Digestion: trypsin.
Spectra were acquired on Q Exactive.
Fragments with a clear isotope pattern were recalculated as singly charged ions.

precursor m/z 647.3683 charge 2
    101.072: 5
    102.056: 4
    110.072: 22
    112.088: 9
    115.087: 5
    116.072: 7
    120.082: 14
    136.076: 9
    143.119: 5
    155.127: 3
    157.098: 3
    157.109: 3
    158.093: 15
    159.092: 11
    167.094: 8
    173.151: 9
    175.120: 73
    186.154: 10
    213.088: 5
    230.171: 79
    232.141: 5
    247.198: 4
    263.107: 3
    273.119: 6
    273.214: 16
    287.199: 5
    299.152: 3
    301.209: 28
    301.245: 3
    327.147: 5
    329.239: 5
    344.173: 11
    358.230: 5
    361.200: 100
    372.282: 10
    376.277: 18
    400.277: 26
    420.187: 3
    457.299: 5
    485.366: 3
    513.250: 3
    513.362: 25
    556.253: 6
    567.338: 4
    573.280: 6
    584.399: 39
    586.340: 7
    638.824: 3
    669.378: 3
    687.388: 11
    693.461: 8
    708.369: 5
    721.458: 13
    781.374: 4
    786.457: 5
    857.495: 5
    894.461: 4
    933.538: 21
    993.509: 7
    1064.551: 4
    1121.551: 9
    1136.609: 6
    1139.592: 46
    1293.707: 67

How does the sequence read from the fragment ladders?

Precursor at m/z 647.3683 and 2+, hence neutral mass 1292.722 Da.

y series (read from the C-terminus; start 19.018, water plus a proton):
y1 175.120: +156.102 = R
y2 361.200: +186.080 = W
y4 573.280: +212.080 = a gap that fits D + P (order open)
y6 781.374: +208.094 = a gap that fits A + H (order open)
y7 894.461: +113.087 = L/I
What remains between the final y ion and the whole peptide (MH+)? 399.27 = a gap that fits A + V, or G + L/I, after taking off the terminal +229.16 (order open)

b fragments, read from the N-terminus, starting with one proton (1.007):
b1 301.209: +300.202 = A with the terminal +229.16
b2 400.277: +99.068 = V
b3 513.362: +113.085 = L/I
b4 584.399: +71.037 = A
b5 721.458: +137.059 = H
b7 933.538: +212.080 = a gap that fits D + P (order open)
From the final b ion to the full peptide (MH+, water subtracted): 342.18 = a gap that fits R + W (order open)

So far the sequence reads [TMT6plex]-AVLAH<gap 212.080>WR, with masses in place of the unread parts. Each L may be isoleucine.

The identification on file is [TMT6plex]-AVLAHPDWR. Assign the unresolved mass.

PD weighs 212.080, for the gap of 212.080.
Peptide mass: 1292.719 Da (calculated).

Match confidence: 99%
Peak labels: 110.072 [immonium H] | 112.088 [immonium R-NH3] | 157.109 [y1-H2O] | 158.093 [y1-NH3] | 159.092 [immonium W] | 175.120 [y1] | 213.088 [int. PD] | 230.171 [intact tag] | 273.214 [a1] | 301.209 [b1] | 344.173 [y2-NH3] | 361.200 [y2] | 372.282 [a2] | 400.277 [b2] | 485.366 [a3] | 513.362 [b3] | 556.253 [y4-NH3] | 573.280 [y4] | 584.399 [b4] | 693.461 [a5] | 721.458 [b5] | 781.374 [y6] | 894.461 [y7] | 933.538 [b7]